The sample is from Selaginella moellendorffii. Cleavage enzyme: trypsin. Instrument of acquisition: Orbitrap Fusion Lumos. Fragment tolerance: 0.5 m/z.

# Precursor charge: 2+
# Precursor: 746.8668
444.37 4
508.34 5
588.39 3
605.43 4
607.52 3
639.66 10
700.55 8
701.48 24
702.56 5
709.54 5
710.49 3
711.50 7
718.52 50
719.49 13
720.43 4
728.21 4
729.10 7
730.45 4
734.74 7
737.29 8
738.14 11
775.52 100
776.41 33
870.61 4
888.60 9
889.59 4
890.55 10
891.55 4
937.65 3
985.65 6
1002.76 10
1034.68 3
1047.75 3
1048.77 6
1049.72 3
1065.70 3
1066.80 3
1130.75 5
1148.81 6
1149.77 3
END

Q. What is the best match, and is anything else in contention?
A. {"SQFQNIPGLM(+15.99)EGR": "99%"}

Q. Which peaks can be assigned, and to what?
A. 508.34: y4, 588.39: b5-NH3, 605.43: b5, 639.66: y11++, 700.55: b6-H2O, 701.48: b6-NH3, 702.56: b6-NH3 iso1, 718.52: b6, 719.49: b6 iso1, 738.14: precursor-H2O++, 775.52: y7, 776.41: y7 iso1, 870.61: y8-H2O, 888.60: y8, 889.59: y8 iso1, 1002.76: y9, 1130.75: y10